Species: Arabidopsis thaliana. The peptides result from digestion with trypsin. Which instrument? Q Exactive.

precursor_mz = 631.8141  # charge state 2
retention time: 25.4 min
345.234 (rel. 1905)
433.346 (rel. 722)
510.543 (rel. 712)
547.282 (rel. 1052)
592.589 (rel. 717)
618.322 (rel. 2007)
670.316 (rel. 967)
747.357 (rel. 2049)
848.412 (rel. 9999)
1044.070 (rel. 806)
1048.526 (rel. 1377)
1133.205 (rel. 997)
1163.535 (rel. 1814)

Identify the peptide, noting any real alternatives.
VDSITEASDGLR (99%)

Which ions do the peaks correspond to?
547.28 y5+ | 618.32 y6+ | 747.36 y7+ | 848.41 y8+ | 1048.53 y10+ | 1163.54 y11+

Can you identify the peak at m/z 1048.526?
It is y10+ at m/z 1048.526: the last 10 residues (SITEASDGLR), charge 1+.

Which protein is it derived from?
Lycopene epsilon cyclase, chloroplastic (LUT2, Q38932), residues 214 to 225 (not unique: other genes encoding it, 4).

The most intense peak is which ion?
Identity of m/z 848.412: y8+ - the last 8 residues (TEASDGLR), charge 1+.

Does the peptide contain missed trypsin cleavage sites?
Zero.